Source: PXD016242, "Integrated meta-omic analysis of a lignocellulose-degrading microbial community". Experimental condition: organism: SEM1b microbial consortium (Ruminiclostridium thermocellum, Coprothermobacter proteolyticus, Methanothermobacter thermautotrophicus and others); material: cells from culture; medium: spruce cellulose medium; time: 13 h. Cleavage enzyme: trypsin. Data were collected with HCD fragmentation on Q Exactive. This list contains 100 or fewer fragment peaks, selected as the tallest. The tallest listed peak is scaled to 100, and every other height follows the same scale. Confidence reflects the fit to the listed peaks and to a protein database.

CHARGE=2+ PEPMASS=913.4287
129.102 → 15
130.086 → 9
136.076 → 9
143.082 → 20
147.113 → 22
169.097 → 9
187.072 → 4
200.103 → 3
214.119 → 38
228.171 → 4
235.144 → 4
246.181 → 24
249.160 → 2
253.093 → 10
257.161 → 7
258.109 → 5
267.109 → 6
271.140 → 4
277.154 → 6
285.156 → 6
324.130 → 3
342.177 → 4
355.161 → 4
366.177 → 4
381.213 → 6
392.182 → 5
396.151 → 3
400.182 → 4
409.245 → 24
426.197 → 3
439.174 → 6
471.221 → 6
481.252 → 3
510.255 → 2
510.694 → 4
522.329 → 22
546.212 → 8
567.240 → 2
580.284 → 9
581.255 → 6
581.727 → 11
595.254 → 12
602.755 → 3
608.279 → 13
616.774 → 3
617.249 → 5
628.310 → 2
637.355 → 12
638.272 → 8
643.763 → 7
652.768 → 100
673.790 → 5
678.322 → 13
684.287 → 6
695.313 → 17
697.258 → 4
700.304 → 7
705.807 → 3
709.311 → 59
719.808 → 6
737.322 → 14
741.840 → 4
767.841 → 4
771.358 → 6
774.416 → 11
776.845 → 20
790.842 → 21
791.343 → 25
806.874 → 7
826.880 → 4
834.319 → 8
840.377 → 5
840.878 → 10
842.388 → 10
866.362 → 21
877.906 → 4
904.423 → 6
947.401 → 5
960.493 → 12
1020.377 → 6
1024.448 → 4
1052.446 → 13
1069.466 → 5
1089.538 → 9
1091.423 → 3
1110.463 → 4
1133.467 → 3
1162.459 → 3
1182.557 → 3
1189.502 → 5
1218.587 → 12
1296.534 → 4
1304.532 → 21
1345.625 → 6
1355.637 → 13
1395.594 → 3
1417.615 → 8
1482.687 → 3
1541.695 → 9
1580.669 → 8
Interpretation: KSQHYLDVTDEESFK
Confidence in the match: 0.90
Formula: C80H120N20O29
Monoisotopic mass: 1824.8530 Da
Precursor mass error: -5.6 ppm
Share of listed intensity explained: 13%
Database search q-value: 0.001
Source protein: 3-oxoacyl-[acyl-carrier-protein] reductase (3-ketoacyl-acyl carrier protein reductase) (COPRO5265_0255, B5Y776)
Residues: 39-53
Order not shown by the fragments: K1-Q3, D7-E11, S13-F14
Peaks accounted for: 147.113 is y1+; 129.102 is y1-H2O+; 1052.446 is y9-NH3+; 840.878 is y14-NH3++; 130.086 is y1-NH3+; 136.076 is imm. Y; 904.423 is prec-H2O++; 277.154 is y2-NH3+; 381.213 is y3+; 1345.625 is y11+; 1069.466 is y9+; 840.377 is b14++; 741.840 is y12++; 1182.557 is y10+; 1482.687 is y12+; 481.252 is b4+; 510.255 is y4+